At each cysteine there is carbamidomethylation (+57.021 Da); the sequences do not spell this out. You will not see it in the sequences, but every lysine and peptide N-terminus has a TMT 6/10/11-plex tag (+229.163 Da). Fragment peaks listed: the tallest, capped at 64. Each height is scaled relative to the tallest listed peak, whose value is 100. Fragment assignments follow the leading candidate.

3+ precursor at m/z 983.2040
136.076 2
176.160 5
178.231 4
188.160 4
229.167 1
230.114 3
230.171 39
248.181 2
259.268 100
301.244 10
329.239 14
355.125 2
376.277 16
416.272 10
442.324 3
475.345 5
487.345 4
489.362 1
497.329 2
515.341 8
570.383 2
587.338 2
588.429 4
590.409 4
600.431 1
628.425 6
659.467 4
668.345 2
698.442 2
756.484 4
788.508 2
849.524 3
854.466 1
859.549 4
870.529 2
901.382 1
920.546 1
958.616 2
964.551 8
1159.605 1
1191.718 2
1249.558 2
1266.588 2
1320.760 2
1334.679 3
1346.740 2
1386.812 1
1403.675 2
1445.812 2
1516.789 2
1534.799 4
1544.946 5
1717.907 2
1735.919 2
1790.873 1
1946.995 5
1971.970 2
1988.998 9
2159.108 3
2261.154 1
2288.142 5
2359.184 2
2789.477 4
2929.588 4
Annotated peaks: y1 (376.277), y2 (475.345), y3 (588.429), y4 (659.467), y5 (788.508), y6 (859.549), y7 (958.616), y10 (1544.946), b1 (329.239), b2 (416.272), b3 (515.341), b4 (628.425), b5 (756.484), b6 (870.529), b8 (1159.605), b10 (1403.675), b3-H2O (497.329), a1 (301.244), a3 (487.345), a4 (600.431), internal DKN (587.338), cleaved tag (230.171)
Candidates:
- VSVLQNCEEDKNDVAEALVK	99%
Calculated mass: 2946.5941 Da
Mass error: -1.3 ppm
Bonds covered: 15 of 19
From protein: Probable RNA-binding protein YqeI (yqeI, P54454)
Protein positions: 48-67
Measured neutral mass: 2946.590 Da
Order taken from the database: C7-E8, E9-D10, K11-D13

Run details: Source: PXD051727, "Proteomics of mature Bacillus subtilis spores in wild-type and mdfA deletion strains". The origin of the sample is Bacillus subtilis PY79. Conditions of this sample: strain: PY79; material: mature spores; extract: high pH reversed-phase peptide fraction; fraction: 4. The digest was prepared with trypsin. Run on Orbitrap Fusion.